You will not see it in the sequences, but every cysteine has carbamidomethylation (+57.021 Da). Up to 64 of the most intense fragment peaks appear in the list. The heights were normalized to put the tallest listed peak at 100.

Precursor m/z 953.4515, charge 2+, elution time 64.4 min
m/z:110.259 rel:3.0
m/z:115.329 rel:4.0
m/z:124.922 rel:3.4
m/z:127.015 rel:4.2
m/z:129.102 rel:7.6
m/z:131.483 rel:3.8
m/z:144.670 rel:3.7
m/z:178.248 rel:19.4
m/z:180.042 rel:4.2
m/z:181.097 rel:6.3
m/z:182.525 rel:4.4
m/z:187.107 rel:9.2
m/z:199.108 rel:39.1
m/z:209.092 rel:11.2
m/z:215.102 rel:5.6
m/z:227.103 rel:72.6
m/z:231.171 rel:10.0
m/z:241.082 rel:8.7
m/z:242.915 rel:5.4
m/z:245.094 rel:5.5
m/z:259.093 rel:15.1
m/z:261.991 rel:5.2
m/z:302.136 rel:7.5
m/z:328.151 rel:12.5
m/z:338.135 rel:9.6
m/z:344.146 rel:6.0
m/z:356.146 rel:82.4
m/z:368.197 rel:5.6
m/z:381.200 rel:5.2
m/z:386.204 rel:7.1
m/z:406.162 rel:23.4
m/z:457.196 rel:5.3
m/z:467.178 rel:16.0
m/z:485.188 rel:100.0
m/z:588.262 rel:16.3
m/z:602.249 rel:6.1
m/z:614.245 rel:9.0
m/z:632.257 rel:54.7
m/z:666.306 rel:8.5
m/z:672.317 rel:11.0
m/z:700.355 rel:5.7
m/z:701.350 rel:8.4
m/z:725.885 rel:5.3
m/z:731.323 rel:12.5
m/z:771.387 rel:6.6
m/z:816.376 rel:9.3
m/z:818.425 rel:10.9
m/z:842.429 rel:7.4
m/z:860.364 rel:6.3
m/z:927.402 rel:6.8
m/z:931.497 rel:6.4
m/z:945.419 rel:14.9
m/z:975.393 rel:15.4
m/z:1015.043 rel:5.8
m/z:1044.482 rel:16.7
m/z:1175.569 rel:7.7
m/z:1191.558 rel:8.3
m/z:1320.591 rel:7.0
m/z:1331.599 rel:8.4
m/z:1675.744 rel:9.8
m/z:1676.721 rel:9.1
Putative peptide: (+26.02)-EAEEFVEDIKDAASDVL
Probability correct: 90%
PTMs: an acetaldehyde adduct on the N-terminus
Calculated mass: 1904.8891 Da
Precursor mass error: -0.4 ppm
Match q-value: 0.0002
From protein: YtxH domain-containing protein (CLI71_02475, A0A0H5B1C9)
Position in protein: 55-71
Species: Prevotella intermedia
Residues whose order the peaks leave open: E1-A2, K10-D11, A12-D15, V16-L17
Fragment assignments:
m/z:110.259 rel:3.0 ann:n/a
m/z:115.329 rel:4.0 ann:n/a
m/z:124.922 rel:3.4 ann:n/a
m/z:127.015 rel:4.2 ann:n/a
m/z:129.102 rel:7.6 ann:n/a
m/z:131.483 rel:3.8 ann:n/a
m/z:144.670 rel:3.7 ann:n/a
m/z:178.248 rel:19.4 ann:n/a
m/z:180.042 rel:4.2 ann:n/a
m/z:181.097 rel:6.3 ann:n/a
m/z:182.525 rel:4.4 ann:n/a
m/z:187.107 rel:9.2 ann:int(DV-CO)
m/z:199.108 rel:39.1 ann:a2
m/z:209.092 rel:11.2 ann:b2-H2O
m/z:215.102 rel:5.6 ann:int(DV)
m/z:227.103 rel:72.6 ann:b2
m/z:231.171 rel:10.0 ann:y2
m/z:241.082 rel:8.7 ann:int(EE-H2O)
m/z:242.915 rel:5.4 ann:n/a
m/z:245.094 rel:5.5 ann:n/a
m/z:259.093 rel:15.1 ann:int(EE)
m/z:261.991 rel:5.2 ann:n/a
m/z:302.136 rel:7.5 ann:int(SDV)
m/z:328.151 rel:12.5 ann:a3
m/z:338.135 rel:9.6 ann:b3-H2O
m/z:344.146 rel:6.0 ann:int(VED)
m/z:356.146 rel:82.4 ann:b3
m/z:368.197 rel:5.6 ann:n/a
m/z:381.200 rel:5.2 ann:n/a
m/z:386.204 rel:7.1 ann:int(KDAA)
m/z:406.162 rel:23.4 ann:int(EEF)
m/z:457.196 rel:5.3 ann:a4
m/z:467.178 rel:16.0 ann:b4-H2O
m/z:485.188 rel:100.0 ann:b4
m/z:588.262 rel:16.3 ann:n/a
m/z:602.249 rel:6.1 ann:n/a
m/z:614.245 rel:9.0 ann:b5-H2O
m/z:632.257 rel:54.7 ann:b5
m/z:666.306 rel:8.5 ann:b11 2+
m/z:672.317 rel:11.0 ann:y7-H2O
m/z:700.355 rel:5.7 ann:n/a
m/z:701.350 rel:8.4 ann:n/a
m/z:725.885 rel:5.3 ann:n/a
m/z:731.323 rel:12.5 ann:b6
m/z:771.387 rel:6.6 ann:n/a
m/z:816.376 rel:9.3 ann:n/a
m/z:818.425 rel:10.9 ann:y8
m/z:842.429 rel:7.4 ann:n/a
m/z:860.364 rel:6.3 ann:b7
m/z:927.402 rel:6.8 ann:n/a
m/z:931.497 rel:6.4 ann:n/a
m/z:945.419 rel:14.9 ann:n/a
m/z:975.393 rel:15.4 ann:b8
m/z:1015.043 rel:5.8 ann:n/a
m/z:1044.482 rel:16.7 ann:n/a
m/z:1175.569 rel:7.7 ann:y11
m/z:1191.558 rel:8.3 ann:n/a
m/z:1320.591 rel:7.0 ann:n/a
m/z:1331.599 rel:8.4 ann:b11
m/z:1675.744 rel:9.8 ann:b15
m/z:1676.721 rel:9.1 ann:n/a

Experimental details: The sample comes from Prevotella intermedia ATCC 25611 = DSM 20706. Experimental condition: strain: ATCC 25611. Enzyme used for proteolysis: trypsin. Instrument for these spectra: Orbitrap Fusion Lumos.